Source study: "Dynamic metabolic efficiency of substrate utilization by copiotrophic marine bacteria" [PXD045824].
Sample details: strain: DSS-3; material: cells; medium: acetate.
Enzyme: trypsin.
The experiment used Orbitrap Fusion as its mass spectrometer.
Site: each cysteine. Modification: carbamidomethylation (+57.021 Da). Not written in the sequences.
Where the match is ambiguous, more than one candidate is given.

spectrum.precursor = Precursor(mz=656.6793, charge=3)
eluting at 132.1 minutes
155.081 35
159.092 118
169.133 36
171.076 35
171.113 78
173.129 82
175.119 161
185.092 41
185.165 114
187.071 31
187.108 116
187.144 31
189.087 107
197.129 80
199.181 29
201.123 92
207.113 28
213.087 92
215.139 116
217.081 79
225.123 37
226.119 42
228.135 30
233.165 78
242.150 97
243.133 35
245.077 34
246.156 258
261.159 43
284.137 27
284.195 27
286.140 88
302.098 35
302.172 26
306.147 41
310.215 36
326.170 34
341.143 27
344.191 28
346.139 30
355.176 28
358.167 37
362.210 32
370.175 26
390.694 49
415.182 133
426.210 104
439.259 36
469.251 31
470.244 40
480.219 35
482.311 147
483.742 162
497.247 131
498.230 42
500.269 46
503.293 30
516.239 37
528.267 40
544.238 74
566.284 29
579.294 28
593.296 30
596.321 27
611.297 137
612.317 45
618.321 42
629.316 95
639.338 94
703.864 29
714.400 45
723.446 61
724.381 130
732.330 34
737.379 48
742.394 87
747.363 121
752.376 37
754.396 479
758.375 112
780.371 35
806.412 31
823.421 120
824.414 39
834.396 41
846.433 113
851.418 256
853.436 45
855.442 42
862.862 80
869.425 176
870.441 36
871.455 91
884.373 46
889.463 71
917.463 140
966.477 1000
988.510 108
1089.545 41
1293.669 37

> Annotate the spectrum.
m/z 159.092: imm W
m/z 171.113: b2
m/z 185.092: internal-PD-CO
m/z 187.108: y2
m/z 187.144: internal-LT-CO
m/z 197.129: internal-LT-H2O
m/z 213.087: internal-PD
m/z 215.139: internal-LT
m/z 225.123: internal-EL-H2O
m/z 233.165: internal-LF-CO
m/z 243.133: internal-EL
m/z 245.077: internal-DE
m/z 261.159: internal-LF
m/z 284.137: internal-PW
m/z 286.140: b3
m/z 302.098: internal-GDE
m/z 326.170: internal-IPD
m/z 341.143: internal-PDQ
m/z 355.176: y3-H2O
m/z 415.182: b4
m/z 426.210: y7-H2O++
m/z 470.244: y4
m/z 483.742: y8++
m/z 497.247: internal-PDQR
m/z 500.269: a5
m/z 528.267: b5
m/z 611.297: b6-H2O
m/z 629.316: b6
m/z 714.400: a7
m/z 724.381: b7-H2O
m/z 737.379: y6-NH3
m/z 742.394: b7
m/z 754.396: y6
m/z 851.418: y7-H2O
m/z 869.425: y7
m/z 871.455: b8-H2O
m/z 889.463: b8
m/z 966.477: y8

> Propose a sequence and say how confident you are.
1. LGDELTLFIPDQRPWAP (0.99)
Looks chimeric with: DTFSLLGFTAAVEDAEKR, 3+, precursor 657.33. Ions: y1 175.119, b2 217.081, y4 503.293, y5 618.321, y6 747.363, y7 846.433, y8 917.463, y9 988.510, y10 1089.545